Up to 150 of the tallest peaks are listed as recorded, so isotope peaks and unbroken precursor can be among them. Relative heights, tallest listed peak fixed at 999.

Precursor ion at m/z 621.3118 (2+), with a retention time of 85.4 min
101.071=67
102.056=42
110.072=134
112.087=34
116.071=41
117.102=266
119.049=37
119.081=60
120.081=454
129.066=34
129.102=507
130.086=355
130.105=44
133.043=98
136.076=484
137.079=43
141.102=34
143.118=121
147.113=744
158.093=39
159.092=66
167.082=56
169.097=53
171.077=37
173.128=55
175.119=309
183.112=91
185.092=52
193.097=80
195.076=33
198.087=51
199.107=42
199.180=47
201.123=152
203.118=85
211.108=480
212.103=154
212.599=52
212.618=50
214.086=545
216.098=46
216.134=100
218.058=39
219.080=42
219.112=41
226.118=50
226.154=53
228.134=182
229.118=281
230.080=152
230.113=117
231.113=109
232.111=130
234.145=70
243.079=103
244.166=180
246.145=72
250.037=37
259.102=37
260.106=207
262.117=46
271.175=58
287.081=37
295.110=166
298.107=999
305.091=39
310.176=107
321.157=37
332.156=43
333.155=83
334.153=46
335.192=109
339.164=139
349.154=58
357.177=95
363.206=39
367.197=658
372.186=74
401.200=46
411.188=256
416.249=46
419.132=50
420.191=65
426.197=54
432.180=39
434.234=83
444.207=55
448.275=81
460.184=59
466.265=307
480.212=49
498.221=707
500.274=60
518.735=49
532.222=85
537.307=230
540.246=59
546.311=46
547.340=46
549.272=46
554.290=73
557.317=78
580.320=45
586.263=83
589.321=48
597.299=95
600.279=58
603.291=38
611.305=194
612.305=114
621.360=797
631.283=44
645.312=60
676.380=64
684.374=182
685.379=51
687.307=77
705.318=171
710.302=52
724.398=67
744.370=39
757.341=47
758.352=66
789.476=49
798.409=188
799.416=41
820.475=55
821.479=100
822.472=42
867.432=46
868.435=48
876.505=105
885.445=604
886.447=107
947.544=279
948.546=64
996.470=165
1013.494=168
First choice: (fo)-VTQSNFAVGYK, probable, 85%
Chemical formula: C56H84N14O18 | Calculated monoisotopic mass: 1240.6088 Da | Precursor error: +0.2 ppm | Intensity explained: 44% | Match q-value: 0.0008 | Source protein: Non-selective voltage-gated ion channel VDAC1 (Vdac1, Q60932) | Protein positions: 177-187
Ions assigned: immonium Q at 101.071, immonium F at 120.081, y1-H2O+ at 129.102, y1-NH3+ at 130.086, y1-H2O+ isotope at 130.105, immonium Y at 136.076, immonium Y isotope at 137.079, y1+ at 147.113, int(QS-H2O) at 198.087, a2+ at 201.123, b2-H2O+ at 211.108, int(TQ-H2O) at 212.103, int(QS) at 216.098, int(FA) at 219.112, int(AVG) at 228.134, b2+ at 229.118, int(TQ) at 230.113, int(NF) at 262.117, y2+ at 310.176, int(NFA) at 333.155, b3-H2O+ at 339.164, b3+ at 357.177, y3+ at 367.197, b4-H2O+ at 426.197, b4+ at 444.207, y4+ at 466.265, y5+ at 537.307, y6+ at 684.374, y6+ isotope at 685.379, b6-H2O+ at 687.307, b6+ at 705.318, b7-H2O+ at 758.352, y7+ at 798.409, y7+ isotope at 799.416, y8-H2O+ at 867.432, y8-H2O+ isotope at 868.435, y8+ at 885.445, y8+ isotope at 886.447, y9-NH3+ at 996.470, y9+ at 1013.494

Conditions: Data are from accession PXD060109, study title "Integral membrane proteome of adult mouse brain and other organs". The sample was taken from Mus musculus. Recorded for this sample: genotype: wild type; material: forebrain; extract: integral membrane fraction (carbonate-extracted); time: adult. The peptides result from digestion with trypsin.